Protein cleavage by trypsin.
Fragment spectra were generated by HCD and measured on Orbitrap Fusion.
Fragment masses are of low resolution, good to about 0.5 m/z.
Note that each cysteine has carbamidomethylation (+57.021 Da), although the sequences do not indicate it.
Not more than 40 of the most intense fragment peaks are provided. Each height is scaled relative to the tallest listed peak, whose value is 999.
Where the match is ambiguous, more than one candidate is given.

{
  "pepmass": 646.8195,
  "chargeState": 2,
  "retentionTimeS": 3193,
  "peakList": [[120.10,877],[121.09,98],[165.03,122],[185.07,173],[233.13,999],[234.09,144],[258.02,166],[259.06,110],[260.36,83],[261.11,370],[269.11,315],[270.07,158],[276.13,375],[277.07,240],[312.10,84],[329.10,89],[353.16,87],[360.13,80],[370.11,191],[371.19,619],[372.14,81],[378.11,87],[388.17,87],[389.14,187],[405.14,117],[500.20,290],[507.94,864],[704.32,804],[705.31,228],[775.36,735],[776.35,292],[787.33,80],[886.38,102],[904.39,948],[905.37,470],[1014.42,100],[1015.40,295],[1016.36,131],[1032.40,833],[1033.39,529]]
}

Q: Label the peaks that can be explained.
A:
ion	m/z
y1 +R[Label:13C(6)15N(4)]	185.07
y2 +W	371.19
y5 +GFE	704.32
y6 +A	775.36
y6++	388.17
y7 +E	904.39
y8 +Q	1032.40
b2 +IF	261.11
b3 +Q	389.14
y2-H2O	353.16
y7-H2O	886.38
y8-H2O	1014.42
y8-NH3	1015.40
a2	233.13
y3 or b4-H2O	500.20
imm F	120.10
y5 13C	705.31
y7 13C	905.37
y8-NH3 13C	1016.36
y8 13C	1033.39

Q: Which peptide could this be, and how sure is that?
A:
#1 IFQEAGFEWR[Label:13C(6)15N(4)] (confidence 0.99)